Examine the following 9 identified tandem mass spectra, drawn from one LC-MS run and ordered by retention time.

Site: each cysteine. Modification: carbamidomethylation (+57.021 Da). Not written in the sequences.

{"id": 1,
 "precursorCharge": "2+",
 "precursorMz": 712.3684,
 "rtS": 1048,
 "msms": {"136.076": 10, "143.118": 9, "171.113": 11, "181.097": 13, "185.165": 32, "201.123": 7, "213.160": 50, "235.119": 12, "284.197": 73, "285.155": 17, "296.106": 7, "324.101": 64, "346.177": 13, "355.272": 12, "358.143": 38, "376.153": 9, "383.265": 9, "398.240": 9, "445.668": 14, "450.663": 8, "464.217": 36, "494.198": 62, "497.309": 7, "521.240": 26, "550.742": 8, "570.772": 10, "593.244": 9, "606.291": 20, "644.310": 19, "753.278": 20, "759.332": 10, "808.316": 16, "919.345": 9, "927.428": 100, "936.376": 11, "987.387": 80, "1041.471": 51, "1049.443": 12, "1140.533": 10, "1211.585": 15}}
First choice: LVAVNPADSHSASR - 0.90
Mass error: +0.5 ppm; Bonds covered: 6 of 13; Protein: Vinculin (PSYICH_LOCUS3225, A0A9P0G8R2)
What each peak is: 927.428 y9, 284.197 b3, 1041.471 y10, 213.160 b2, 464.217 y9^2+, 185.165 a2, 521.240 y10^2+, 606.291 y12^2+, 644.310 y6, 285.155 internal-AVN, 1211.585 y12, 355.272 a4, 171.113 internal-VA, 570.772 y11^2+, 1140.533 y11, 759.332 y7, 143.118 internal-VA-28, 383.265 b4, 497.309 b5

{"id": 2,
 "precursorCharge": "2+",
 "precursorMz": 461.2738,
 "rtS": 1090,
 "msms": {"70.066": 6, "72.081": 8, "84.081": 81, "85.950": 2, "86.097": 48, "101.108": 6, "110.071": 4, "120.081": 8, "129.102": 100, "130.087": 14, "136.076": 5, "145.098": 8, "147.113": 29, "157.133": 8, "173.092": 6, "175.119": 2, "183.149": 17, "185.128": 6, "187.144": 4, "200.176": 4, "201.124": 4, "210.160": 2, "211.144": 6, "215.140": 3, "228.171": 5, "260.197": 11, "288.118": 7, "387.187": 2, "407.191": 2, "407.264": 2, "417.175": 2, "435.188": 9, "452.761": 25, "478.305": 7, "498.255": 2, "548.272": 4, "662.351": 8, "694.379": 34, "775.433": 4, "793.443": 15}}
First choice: KVSEAFIK - 0.99
Mass error: -0.1 ppm; Bonds covered: 6 of 7; Protein: Glycerol-3-phosphate dehydrogenase [NAD(+)] (PSYICH_LOCUS12069, A0A9P0GG49)
What each peak is: 129.102 y1-18, 84.081 imm(K-17), 86.097 imm(L/I), 694.379 y6, 147.113 y1, 452.761 prec-17^2+, 793.443 y7, 130.087 y1-17, 260.197 y2, 435.188 internal-SEAF, 120.081 imm(F), 72.081 imm(V), 662.351 b6, 288.118 internal-SEA, 478.305 y4, 211.144 b2-17, 101.108 a1, 228.171 b2, 200.176 a2, 775.433 b7, 210.160 b2-18, 407.264 y3, 498.255 b5-17, 387.187 internal-VSEA

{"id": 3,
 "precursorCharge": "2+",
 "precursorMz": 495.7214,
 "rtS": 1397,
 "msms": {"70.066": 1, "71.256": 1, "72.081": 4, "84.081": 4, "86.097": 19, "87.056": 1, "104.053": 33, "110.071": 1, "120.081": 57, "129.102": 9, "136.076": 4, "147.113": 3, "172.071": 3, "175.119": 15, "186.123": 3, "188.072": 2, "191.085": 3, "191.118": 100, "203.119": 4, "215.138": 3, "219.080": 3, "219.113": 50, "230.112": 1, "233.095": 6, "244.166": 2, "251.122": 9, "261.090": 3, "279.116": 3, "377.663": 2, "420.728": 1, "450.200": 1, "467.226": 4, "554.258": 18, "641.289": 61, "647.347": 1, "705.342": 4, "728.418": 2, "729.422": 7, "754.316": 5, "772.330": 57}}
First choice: AFMSSYER - 0.99
Mass error: +0.6 ppm; Bonds covered: 5 of 7; Protein: Uncharacterized protein (PSYICH_LOCUS4319, A0A9P0GB91)
What each peak is: 191.118 a2, 641.289 y5, 120.081 imm(F), 772.330 y6, 219.113 b2, 104.053 imm(M), 554.258 y4, 175.119 y1, 251.122 internal-FM-28, 754.316 y6-18, 467.226 y3, 136.076 imm(Y), 191.085 internal-MS-28, 279.116 internal-FM, 219.080 internal-MS, 377.663 y6-18^2+, 450.200 y3-17

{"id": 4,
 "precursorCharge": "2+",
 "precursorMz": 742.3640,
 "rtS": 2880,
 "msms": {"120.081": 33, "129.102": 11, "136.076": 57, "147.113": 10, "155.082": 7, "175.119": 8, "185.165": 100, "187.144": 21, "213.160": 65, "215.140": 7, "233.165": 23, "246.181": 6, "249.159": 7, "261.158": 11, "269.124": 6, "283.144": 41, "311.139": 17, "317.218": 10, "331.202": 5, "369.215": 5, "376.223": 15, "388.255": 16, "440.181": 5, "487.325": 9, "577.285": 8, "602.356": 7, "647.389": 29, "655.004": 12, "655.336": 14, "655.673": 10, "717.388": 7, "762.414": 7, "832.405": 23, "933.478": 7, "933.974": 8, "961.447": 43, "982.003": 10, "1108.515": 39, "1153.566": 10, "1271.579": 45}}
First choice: VIYFEDDDVAAVK - 0.90
Mass error: -7.3 ppm; Bonds covered: 10 of 12; Protein: glutamine--fructose-6-phosphate transaminase (isomerizing) (PSYICH_LOCUS6960, A0A9P0CR96)
What each peak is: 185.165 a2, 213.160 b2, 136.076 imm(Y), 1271.579 y11, 961.447 y9, 283.144 internal-YF-28, 1108.515 y10, 120.081 imm(F), 832.405 y8, 311.139 internal-YF, 388.255 y4, 376.223 b3, 129.102 y1-18, 317.218 y3, 147.113 y1, 487.325 y5, 602.356 y6, 246.181 y2, 440.181 internal-YFE

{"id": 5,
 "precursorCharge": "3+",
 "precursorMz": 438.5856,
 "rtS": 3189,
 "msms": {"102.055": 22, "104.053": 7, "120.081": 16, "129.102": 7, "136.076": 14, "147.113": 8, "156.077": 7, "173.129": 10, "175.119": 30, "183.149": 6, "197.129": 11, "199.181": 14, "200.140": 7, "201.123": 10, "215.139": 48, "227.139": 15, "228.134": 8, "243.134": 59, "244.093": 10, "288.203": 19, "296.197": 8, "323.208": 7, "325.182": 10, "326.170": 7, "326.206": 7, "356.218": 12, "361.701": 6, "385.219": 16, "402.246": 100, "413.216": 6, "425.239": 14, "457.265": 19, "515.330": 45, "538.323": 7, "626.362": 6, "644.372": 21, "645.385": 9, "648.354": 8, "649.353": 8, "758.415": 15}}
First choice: LEITVNELNIR - 0.99
Mass error: -0.1 ppm; Bonds covered: 9 of 10; Protein: Paramyosin (PSYICH_LOCUS13448, A0A9P0GES1)
What each peak is: 402.246 y3, 243.134 b2, 215.139 a2, 515.330 y4, 175.119 y1, 102.055 imm(E), 644.372 y5, 288.203 y2, 457.265 b4, 385.219 y3-17, 758.415 y6, 356.218 b3, 173.129 internal-TV-28, 244.093 internal-NE, 201.123 internal-TV, 228.134 internal-LN, 200.140 internal-LN-28, 538.323 b5-18, 626.362 y5-18

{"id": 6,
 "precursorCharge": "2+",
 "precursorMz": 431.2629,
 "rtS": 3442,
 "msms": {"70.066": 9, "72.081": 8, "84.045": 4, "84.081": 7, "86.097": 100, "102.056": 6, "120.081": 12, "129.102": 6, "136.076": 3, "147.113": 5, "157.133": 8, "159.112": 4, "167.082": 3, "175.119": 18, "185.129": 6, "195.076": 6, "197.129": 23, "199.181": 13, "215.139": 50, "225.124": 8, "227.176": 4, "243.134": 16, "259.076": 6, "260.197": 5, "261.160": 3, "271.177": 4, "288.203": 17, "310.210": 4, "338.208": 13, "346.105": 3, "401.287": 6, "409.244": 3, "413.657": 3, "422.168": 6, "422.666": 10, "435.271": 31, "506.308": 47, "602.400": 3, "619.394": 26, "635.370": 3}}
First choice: ELLAFLR - 0.99
Mass error: -0.9 ppm; Bonds covered: 5 of 6; Protein: Carboxylic ester hydrolase (PSYICH_LOCUS10734, A0A9P0GHM9)
What each peak is: 86.097 imm(L/I), 215.139 a2, 506.308 y4, 435.271 y3, 619.394 y5, 175.119 y1, 288.203 y2, 243.134 b2, 199.181 internal-LL-28, 338.208 b3-18, 120.081 imm(F), 157.133 internal-LA-28, 225.124 b2-18, 185.129 internal-LA, 102.056 a1, 227.176 internal-LL, 84.045 imm(E-18), 271.177 y2-17, 409.244 b4-18, 261.160 internal-FL

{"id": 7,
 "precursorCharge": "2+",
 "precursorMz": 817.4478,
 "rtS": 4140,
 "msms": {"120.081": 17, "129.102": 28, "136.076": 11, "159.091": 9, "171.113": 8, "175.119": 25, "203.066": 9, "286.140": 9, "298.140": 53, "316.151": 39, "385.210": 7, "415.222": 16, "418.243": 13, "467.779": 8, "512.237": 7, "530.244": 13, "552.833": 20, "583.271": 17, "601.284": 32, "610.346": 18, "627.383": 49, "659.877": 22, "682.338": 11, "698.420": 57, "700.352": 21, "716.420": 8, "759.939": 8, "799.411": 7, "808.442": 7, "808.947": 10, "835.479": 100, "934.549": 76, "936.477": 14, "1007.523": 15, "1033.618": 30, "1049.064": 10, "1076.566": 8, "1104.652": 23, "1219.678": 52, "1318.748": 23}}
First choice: DSIVDAVVHAPELIR - 0.99
Mass error: -1.5 ppm; Bonds covered: 11 of 14; Protein: Importin N-terminal domain-containing protein (PSYICH_LOCUS637, A0A9P0G7Q8)
What each peak is: 835.479 y7, 934.549 y8, 698.420 y6, 298.140 b3-18, 1219.678 y11, 627.383 y5, 316.151 b3, 601.284 b6, 1033.618 y9, 175.119 y1, 1318.748 y12, 1104.652 y10, 659.877 y12^2+, 700.352 b7, 552.833 y10^2+, 610.346 y11^2+, 583.271 b6-18, 415.222 b4, 1007.523 b10, 936.477 b9, 418.243 y7^2+, 530.244 b5, 682.338 b7-18, 808.947 prec-18^2+ M+1, 203.066 b2, 286.140 internal-VDA, 759.939 y14^2+, 467.779 y8^2+, 171.113 internal-AV, 716.420 y13^2+, 385.210 internal-VDAV, 808.442 prec-18^2+, 512.237 b5-18

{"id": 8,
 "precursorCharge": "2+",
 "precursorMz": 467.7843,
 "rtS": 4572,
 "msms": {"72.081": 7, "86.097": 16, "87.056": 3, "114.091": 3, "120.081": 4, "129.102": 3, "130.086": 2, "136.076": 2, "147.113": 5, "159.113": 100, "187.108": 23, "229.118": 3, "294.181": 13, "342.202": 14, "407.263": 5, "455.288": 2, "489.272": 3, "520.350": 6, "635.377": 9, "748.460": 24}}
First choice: SVLDLIFK - 0.99
Mass error: +0.6 ppm; Bonds covered: 6 of 7; Protein: Uncharacterized protein (PSYICH_LOCUS6298, A0A9P0CRR9)
What each peak is: 159.113 a2, 748.460 y6, 187.108 b2, 86.097 imm(L/I), 342.202 internal-LDL, 294.181 y2, 635.377 y5, 72.081 imm(V), 520.350 y4, 407.263 y3, 147.113 y1, 120.081 imm(F), 489.272 internal-DLIF, 229.118 internal-LD, 129.102 y1-18, 455.288 internal-LDLI, 130.086 y1-17

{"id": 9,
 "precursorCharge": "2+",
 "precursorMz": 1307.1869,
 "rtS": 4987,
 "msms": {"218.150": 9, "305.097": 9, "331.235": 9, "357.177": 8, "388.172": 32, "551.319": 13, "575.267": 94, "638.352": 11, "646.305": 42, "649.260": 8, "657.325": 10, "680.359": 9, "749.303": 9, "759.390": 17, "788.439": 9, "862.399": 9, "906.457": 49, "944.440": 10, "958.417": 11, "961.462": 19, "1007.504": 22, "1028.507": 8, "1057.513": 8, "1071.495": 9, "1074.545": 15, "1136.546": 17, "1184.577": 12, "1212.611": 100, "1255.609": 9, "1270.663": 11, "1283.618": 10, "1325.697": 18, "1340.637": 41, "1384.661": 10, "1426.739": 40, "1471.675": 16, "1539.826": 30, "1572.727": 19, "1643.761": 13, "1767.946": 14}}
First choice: LVINENYDIITLPENILAPTDDK - 0.90
Mass error: +0.3 ppm; Bonds covered: 9 of 22; Protein: Troponin I (PSYICH_LOCUS2233, A0A9P0G3I4)
What each peak is: 1212.611 y11, 575.267 y5, 646.305 y6, 1426.739 y13, 1539.826 y14, 961.462 b8, 1325.697 y12, 759.390 y7, 1074.545 b9, 1767.946 y16, 551.319 b5-18, 638.352 internal-PENILA, 1270.663 b11-18, 944.440 b8-17, 1057.513 b9-17, 357.177 internal-INE

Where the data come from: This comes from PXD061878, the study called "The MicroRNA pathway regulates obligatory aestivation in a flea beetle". This sample is of Psylliodes chrysocephalus origin. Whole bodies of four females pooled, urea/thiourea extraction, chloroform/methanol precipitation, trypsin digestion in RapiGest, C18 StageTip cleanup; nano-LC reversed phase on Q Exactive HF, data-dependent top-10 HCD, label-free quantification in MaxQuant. Experimental condition: material: whole body, adult females (pool of 4). Proteins were digested with trypsin. The data were collected using HCD fragmentation.